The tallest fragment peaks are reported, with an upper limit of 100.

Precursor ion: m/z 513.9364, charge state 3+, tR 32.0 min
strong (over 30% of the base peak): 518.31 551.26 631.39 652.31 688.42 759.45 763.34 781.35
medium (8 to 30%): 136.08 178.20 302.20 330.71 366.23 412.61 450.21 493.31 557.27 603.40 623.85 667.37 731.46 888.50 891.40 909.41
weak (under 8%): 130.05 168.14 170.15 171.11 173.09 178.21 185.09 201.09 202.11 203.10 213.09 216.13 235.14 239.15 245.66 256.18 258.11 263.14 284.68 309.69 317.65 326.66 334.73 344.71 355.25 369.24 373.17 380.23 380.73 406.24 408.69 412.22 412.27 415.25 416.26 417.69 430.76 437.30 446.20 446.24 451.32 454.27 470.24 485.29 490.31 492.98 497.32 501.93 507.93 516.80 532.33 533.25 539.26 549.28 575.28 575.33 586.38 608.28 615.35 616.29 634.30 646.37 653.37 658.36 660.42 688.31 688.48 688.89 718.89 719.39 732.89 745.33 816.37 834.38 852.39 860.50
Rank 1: VRVYLGAETTRSMG 99%
Mods: none | Formula: C65H110N20O21S | Calculated monoisotopic mass: 1538.7875 Da | Cleavages seen: 12 of 13 | Protein: Photosystem I iron-sulfur center (psaC, Q6YXQ2) | Residues: 65-78 | Species: Physcomitrium patens | Measured neutral mass: 1538.787 Da | Order not shown by the fragments: V1-R2
Assigned peaks:
- 688.42: b6+
- 652.31: y6+
- 759.45: b7+
- 781.35: y7+
- 551.26: y5+
- 518.31: b4+
- 763.34: y7-H2O+
- 631.39: b5+
- 667.37: b12++
- 888.50: b8+
- 731.46: a7+
- 909.41: y9+
- 450.21: y4+
- 603.40: a5+
- 623.85: b11++
- 891.40: y9-H2O+
- 136.08: immonium Y
- 732.89: b13++
- 417.69: y8-H2O++
- 201.09: internal-AE
- 852.39: y8+
- 446.20: y9-H2O++
- 507.93: prec-H2O+++
- 658.36: b12-H2O++
- 834.38: y8-H2O+
- 344.71: b6++
- 326.66: y6++
- 860.50: a8+
- 185.09: internal-TT-H2O
- 239.15: b2-NH3+
- 317.65: y6-H2O++
- 173.09: internal-AE-CO
- 256.18: b2+
- 263.14: internal-VY
- 490.31: a4+
- 355.25: b3+
- 171.11: internal-LG
- 258.11: internal-GAE
- 446.24: internal-TTRS
- 380.23: b7++
- 634.30: y6-H2O+
- 660.42: a6+
- 203.10: internal-TT
- 533.25: y5-H2O+
- 532.33: internal-RVYL
- 235.14: internal-VY-CO

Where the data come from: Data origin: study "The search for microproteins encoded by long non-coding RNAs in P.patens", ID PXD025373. The specimen is from Physcomitrium patens. Peptidomic mass spectrometry of the moss Physcomitrella patens was used to validate translation of small open reading frames predicted in long non-coding RNAs. Recorded for this sample: material: gametophore; extract: endogenous peptides. Digestion protocol: none (no protease). The mass spectrometer used was Q Exactive HF, with HCD as the fragmentation method.